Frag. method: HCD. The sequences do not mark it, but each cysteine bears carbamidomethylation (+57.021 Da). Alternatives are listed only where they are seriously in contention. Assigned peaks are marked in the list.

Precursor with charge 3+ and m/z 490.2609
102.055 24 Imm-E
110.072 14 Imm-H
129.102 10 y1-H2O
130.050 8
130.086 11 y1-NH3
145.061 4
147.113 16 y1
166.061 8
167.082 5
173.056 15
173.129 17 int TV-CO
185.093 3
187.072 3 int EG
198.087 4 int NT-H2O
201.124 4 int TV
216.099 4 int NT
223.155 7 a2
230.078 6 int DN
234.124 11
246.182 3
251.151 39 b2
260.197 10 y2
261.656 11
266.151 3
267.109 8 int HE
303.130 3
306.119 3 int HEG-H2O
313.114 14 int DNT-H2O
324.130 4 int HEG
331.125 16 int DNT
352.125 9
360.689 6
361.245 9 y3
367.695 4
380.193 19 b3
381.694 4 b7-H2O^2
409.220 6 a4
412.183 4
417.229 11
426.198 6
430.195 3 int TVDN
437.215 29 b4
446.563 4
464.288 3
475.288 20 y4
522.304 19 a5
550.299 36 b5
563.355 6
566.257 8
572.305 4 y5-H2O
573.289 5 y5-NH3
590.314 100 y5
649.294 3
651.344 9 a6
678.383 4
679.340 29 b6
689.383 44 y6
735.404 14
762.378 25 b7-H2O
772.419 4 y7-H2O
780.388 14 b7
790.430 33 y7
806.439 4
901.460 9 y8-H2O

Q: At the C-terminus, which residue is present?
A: K = lysine.

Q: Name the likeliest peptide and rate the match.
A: LHEGLETVDNTLK
Posterior probability: 0.99

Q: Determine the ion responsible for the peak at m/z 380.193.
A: The peak at m/z 380.193 comes from b3, that is, the first 3 residues (LHE), charge 1+.